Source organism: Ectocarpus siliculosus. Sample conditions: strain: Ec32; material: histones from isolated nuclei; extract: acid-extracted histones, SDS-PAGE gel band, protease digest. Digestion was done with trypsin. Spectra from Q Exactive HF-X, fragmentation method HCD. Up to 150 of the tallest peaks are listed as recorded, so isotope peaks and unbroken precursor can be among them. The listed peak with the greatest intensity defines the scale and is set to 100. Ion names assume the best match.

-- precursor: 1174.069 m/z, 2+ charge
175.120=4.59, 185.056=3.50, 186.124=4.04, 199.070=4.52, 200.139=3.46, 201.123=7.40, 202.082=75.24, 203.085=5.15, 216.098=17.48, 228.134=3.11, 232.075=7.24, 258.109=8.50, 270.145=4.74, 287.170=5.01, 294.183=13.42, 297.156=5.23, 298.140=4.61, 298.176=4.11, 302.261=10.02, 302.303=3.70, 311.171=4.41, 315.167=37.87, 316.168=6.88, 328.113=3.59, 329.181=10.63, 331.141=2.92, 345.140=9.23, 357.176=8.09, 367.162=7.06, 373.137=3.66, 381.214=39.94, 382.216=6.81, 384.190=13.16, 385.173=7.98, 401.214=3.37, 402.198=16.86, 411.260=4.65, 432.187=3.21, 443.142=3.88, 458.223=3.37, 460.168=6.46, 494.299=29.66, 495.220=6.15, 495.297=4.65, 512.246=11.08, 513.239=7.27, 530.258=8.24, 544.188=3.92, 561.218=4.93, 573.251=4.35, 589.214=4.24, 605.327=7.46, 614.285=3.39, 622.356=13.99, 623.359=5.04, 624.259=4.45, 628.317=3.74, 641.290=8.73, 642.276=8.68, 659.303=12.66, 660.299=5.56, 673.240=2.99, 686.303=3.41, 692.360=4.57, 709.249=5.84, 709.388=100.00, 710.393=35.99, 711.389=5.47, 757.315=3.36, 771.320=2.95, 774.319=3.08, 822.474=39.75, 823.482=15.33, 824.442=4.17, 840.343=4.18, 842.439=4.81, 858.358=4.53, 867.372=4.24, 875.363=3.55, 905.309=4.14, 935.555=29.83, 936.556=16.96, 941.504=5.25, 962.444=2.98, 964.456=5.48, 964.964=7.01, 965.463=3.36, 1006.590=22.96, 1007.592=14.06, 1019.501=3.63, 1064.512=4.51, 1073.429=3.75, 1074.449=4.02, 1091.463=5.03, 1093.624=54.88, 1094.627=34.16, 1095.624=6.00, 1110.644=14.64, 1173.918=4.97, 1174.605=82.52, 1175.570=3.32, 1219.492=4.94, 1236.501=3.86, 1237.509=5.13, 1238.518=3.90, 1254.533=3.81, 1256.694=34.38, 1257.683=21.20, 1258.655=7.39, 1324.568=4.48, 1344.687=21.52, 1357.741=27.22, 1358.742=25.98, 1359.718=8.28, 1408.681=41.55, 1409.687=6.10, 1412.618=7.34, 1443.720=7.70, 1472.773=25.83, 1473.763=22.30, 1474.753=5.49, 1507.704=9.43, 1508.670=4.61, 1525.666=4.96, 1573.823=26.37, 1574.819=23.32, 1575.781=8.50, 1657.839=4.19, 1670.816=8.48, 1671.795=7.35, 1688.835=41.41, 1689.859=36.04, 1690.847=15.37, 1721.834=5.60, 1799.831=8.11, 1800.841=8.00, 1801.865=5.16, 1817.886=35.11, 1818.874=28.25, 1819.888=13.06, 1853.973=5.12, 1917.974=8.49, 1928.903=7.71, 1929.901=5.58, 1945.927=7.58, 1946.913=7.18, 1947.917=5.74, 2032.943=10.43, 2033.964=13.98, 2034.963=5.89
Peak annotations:
294.183	y2
381.214	y3
494.299	y4
622.356	y5
709.388	y6
822.474	y7
935.555	y8
1006.590	y9
1093.624	y10
1256.694	y11
1357.741	y12
1472.773	y13
1573.823	y14
1688.835	y15
1817.886	y16
1945.927	y17
2032.943	y18
202.082	b2
315.167	b3
402.198	b4
530.258	b5
659.303	b6
774.319	b7
875.363	b8
1091.463	b10
1254.533	b11
1525.666	b14
605.327	y5-NH3
692.360	y6-NH3
1670.816	y15-H2O
1671.795	y15-NH3
1928.903	y17-NH3
964.456	y17-H2O++
1064.512	y19-H2O++
185.056	b2-NH3
297.156	b3-H2O
298.140	b3-NH3
384.190	b4-H2O
385.173	b4-NH3
512.246	b5-H2O
513.239	b5-NH3
641.290	b6-H2O
642.276	b6-NH3
858.358	b8-NH3
1073.429	b10-H2O
1236.501	b11-H2O
287.170	a3
200.139	NL-CO internal
201.123	LS internal
216.098	SQ internal
228.134	NL internal
258.109	QE internal
311.171	LSQ-H2O internal
329.181	LSQ internal
345.140	SQE internal
373.137	QED internal
458.223	LSQE internal
460.168	SQED internal
203.085	b2 isotope
316.168	b3 isotope
382.216	y3 isotope
623.359	y5 isotope
710.393	y6 isotope
823.482	y7 isotope
936.556	y8 isotope
964.964	y17-H2O++ isotope
965.463	y17-H2O++ 2nd isotope
1007.592	y9 isotope
1094.627	y10 isotope
1095.624	y10 2nd isotope
1237.509	b11-H2O isotope
1238.518	b11-H2O 2nd isotope
1358.742	y12 isotope
1473.763	y13 isotope
1574.819	y14 isotope
1818.874	y16 isotope
1819.888	y16 2nd isotope
1929.901	y17-NH3 isotope
Call: SNLSQEDTDTYSALISQLSFK [very strong, 99%]
Formula: C101H159N25O39
Bonds covered: 18 of 20
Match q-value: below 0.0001
Source protein: Dynein light chain roadblock (DLC7a, D7G586)
Position in protein: 33-53
Order not shown by the fragments: S1-N2, F20-K21